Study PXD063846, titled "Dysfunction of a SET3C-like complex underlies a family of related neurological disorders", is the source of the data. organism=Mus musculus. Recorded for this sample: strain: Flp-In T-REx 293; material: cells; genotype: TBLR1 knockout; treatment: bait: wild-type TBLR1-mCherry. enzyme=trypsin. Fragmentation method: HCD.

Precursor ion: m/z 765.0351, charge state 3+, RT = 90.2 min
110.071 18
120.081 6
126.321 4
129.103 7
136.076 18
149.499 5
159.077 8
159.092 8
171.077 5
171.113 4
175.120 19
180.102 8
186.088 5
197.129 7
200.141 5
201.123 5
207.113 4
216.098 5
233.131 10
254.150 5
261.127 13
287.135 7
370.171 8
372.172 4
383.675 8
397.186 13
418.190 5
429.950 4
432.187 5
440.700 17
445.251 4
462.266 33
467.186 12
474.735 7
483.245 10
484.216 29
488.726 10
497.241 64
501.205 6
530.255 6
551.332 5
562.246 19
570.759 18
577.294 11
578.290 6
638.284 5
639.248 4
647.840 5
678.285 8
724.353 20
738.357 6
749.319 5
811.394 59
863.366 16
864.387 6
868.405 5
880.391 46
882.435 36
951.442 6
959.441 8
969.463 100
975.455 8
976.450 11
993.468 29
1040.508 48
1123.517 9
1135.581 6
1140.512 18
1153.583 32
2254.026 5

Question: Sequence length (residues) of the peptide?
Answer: It has 22 residues.

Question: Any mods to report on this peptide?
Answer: Yes, this peptide carries oxidation on M11.

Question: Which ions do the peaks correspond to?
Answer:
ion	m/z
y1	175.120
y4	462.266
y5	577.294
y6	724.353
y7	811.394
y8	882.435
y9	969.463
y10	1040.508
y11	1153.583
b4	370.171
b5	484.216
b9	880.391
b10	993.468
b11	1140.512
y9-H2O	951.442
y11-H2O	1135.581
b5-NH3	467.186
b7-NH3	678.285
b8-NH3	749.319
b9-NH3	863.366
b10-H2O	975.455
b10-NH3	976.450
int. GT	159.077
int. NA	186.088
int. TV	201.123
int. TN	216.098
int. LM[Oxidation]-CO	233.131
int. LM[Oxidation]	261.127
int. NPNA	397.186
int. LM[Oxidation]LA	445.251
immonium F	120.081

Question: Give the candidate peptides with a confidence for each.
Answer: PGTNNPNANLM[Oxidation]LASASFDSTVR (high)

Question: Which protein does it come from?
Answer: F-box-like/WD repeat-containing protein TBL1XR1 (Tbl1xr1, Q8BHJ5), residues 404 to 425.

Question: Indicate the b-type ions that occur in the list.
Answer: b4, b5, b9, b10 and b11.

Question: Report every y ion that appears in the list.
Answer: y1, y4, y5, y6, y7, y8, y9, y10 and y11.

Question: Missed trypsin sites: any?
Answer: The peptide contains none.